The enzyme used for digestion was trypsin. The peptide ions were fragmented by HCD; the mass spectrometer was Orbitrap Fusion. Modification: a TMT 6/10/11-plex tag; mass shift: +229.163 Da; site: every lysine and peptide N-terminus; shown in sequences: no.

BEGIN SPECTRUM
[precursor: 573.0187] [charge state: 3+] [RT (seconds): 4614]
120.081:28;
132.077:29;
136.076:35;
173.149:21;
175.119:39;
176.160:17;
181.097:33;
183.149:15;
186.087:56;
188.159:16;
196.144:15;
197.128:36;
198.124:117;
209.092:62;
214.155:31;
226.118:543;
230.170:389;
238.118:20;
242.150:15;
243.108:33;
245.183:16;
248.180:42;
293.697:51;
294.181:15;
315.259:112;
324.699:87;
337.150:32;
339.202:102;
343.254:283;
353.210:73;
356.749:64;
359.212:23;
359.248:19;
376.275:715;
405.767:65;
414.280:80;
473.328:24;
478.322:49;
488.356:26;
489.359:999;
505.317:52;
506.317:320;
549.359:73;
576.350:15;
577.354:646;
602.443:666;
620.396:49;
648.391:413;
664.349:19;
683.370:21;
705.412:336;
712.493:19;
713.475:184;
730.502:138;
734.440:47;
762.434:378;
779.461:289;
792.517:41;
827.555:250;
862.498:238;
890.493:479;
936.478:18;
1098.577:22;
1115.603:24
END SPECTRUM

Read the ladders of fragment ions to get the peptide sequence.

The neutral mass is 1716.034 Da for the 3+ precursor at m/z 573.0187.

The y-ion series, read from the C-terminus, with a start of 19.018 (water plus a proton):
y1 376.275: +357.257 = K(+229.16)
y2 489.359: +113.084 = L/I
y3 602.443: +113.084 = L/I
y4 730.502: +128.059 = Q
y5 827.555: +97.053 = P
Subtract the last y ion from the whole peptide (MH+): 889.49 = an unresolved gap

b-ion ladder, read starting at the N-terminus, from a single proton (1.007):
b1 343.254: +342.247 = L/I with the terminal +229.16
b2 506.317: +163.063 = Y
b3 577.354: +71.037 = A
b4 648.391: +71.037 = A
b5 705.412: +57.021 = G
b6 762.434: +57.022 = G
b7 890.493: +128.059 = Q
b9 1115.603: +225.110 = possibly P + Q
From the last b ion to the whole peptide (MH+, less water): 583.43 = an unresolved gap

Match = LYAAGGQPQILK, mass (calc.) = 1716.034 Da. The steps do not tell L from I, so the letters chosen there are not shown by the ladders.

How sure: very high
Explained peaks:
136.076,immonium Y
186.087,GQ internal
198.124,QP-CO internal
214.155,QI-CO internal
226.118,QP internal
230.170,cleaved tag
242.150,QI internal
243.108,GGQ internal
245.183,y2++
315.259,a1+
339.202,PQI internal
343.254,b1+
359.248,y1-NH3+
376.275,y1+
405.767,y5-NH3++
414.280,y5++
478.322,a2+
489.359,y2+
506.317,b2+
549.359,a3+
577.354,b3+
602.443,y3+
620.396,a4+
648.391,b4+
705.412,b5+
712.493,y4-H2O+
713.475,y4-NH3+
730.502,y4+
734.440,a6+
762.434,b6+
827.555,y5+
862.498,a7+
890.493,b7+
1098.577,b9-NH3+
1115.603,b9+